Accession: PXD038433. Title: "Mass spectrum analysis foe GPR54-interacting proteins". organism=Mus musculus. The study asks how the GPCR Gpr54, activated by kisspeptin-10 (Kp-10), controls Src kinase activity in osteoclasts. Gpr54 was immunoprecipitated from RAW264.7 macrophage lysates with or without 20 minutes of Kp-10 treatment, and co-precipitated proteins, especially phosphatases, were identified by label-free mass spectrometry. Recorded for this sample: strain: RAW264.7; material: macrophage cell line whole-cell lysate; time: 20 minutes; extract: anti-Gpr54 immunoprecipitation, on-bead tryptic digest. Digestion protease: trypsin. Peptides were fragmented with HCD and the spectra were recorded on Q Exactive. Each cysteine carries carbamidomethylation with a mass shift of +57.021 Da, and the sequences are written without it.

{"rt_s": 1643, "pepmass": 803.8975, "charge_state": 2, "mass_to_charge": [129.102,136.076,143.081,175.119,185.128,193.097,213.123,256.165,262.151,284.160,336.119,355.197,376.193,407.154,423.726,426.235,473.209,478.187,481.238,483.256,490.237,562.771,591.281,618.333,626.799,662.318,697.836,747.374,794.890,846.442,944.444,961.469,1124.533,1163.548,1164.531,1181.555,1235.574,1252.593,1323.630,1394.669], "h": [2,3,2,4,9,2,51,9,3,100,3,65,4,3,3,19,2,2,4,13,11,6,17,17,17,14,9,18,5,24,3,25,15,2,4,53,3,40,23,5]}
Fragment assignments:
136.08  immonium Y
143.08  AA internal
175.12  y1
185.13  a2
213.12  b2
256.17  a3
262.15  y2
284.16  b3
336.12  GYD internal
355.20  b4
376.19  y3
407.15  AGYD internal
423.73  y7++
426.24  b5
473.21  y4-NH3
481.24  y8++
483.26  b6
490.24  y4
562.77  y9++
591.28  y10++
618.33  y5
626.80  y11++
662.32  y12++
697.84  y13++
747.37  y6
794.89  p-H2O++
846.44  y7
944.44  y8-NH3
961.47  y8
1124.53  y9
1163.55  y10-H2O
1164.53  y10-NH3
1181.56  y10
1235.57  y11-NH3
1252.59  y11
1323.63  y12
1394.67  y13
Assignment: [Formyl]-ALAAAGYDVEKNNSR (0.90)
PTMs: formylation on the N-terminus; Precursor mass error: +3.6 ppm; Share of listed intensity explained: 99%; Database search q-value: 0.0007; Measured neutral mass: 1605.780 Da